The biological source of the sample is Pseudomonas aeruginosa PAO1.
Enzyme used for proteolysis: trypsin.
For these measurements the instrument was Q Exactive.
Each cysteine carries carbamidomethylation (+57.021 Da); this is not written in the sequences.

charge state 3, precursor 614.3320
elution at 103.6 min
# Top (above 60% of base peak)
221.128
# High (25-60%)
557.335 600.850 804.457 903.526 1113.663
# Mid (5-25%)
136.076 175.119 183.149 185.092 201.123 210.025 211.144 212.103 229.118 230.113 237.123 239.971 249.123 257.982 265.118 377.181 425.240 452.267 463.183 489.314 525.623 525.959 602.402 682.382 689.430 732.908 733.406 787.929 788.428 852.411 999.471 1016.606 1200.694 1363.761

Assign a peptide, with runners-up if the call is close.
1. TFQTYSPIVDSLSVKR (confidence 0.99)

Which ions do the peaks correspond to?
Y immonium (136.076) | y1 (175.119) | internal PI-CO (183.149) | internal SP (185.092) | internal SL (201.123) | internal PI (211.144) | internal QT-H2O (212.103) | a2 (221.128) | internal QT (230.113) | internal TY-CO (237.123) | b2 (249.123) | internal TY (265.118) | b3 (377.181) | internal PIVD (425.240) | y8 2+ (452.267) | y4 (489.314) | y10 2+ (557.335) | y11 2+ (600.850) | y5 (602.402) | y12 2+ (682.382) | y6 (689.430) | y13 2+ (732.908) | y13 2+ M+1 (733.406) | y14-H2O 2+ (787.929) | y14-NH3 2+ (788.428) | y7 (804.457) | y8 (903.526) | y9 (1016.606) | y10 (1113.663) | y11 (1200.694) | y12 (1363.761)

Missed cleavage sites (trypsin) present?
No cut occurred after K15, so the count is 1.